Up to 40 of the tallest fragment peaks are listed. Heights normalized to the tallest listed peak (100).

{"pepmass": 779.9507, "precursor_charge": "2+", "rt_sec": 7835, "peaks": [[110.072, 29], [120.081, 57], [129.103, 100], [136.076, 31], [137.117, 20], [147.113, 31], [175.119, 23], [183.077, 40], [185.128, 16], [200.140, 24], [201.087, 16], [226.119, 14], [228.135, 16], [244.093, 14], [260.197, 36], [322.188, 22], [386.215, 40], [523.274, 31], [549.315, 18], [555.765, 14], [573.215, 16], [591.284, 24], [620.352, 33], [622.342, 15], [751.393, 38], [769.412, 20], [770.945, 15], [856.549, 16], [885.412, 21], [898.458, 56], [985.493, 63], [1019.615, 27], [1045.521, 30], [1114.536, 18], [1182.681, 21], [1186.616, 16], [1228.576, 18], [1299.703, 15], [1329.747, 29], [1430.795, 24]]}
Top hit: KTFYYLEQLILK
Confidence in the match: 0.99
Elemental formula: C77H119N15O19
Calculated mass: 1557.8807 Da
Cleavages seen: 8 of 11
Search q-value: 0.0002
Organism: Drosophila melanogaster
Neutral mass: 1557.887 Da
Marked peaks: y1-H2O (129.103); imm. F (120.081); y2 (260.197); imm. Y (136.076); y1 (147.113); y10 (1329.747); y8 (1019.615); y11 (1430.795); y9 (1182.681); b9 (1186.616); y7 (856.549); b10 (1299.703); prec-H2O 2+ (770.945)
Another precursor seems to contribute: NIYHIDEPQALFEFVHPNR, charge 3, m/z 780.39; its peaks: y1 (175.119); b2 (228.135); y3 (386.215); y4 (523.274); y5 (622.342); y6 (769.412); b7 (885.412); y7 (898.458); y8 (1045.521)

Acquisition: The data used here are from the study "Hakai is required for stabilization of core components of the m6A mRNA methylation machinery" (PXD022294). This one is from Drosophila melanogaster. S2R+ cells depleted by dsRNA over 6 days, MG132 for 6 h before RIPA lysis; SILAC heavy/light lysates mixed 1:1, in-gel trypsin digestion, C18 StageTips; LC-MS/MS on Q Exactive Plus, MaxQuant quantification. Recorded for this sample: strain: S2R+; material: cells; silac mix: Hakai knockdown (heavy) vs lacZ control knockdown (light), forward. Enzyme used for proteolysis: trypsin. How were the spectra acquired? On Q Exactive Plus, using HCD.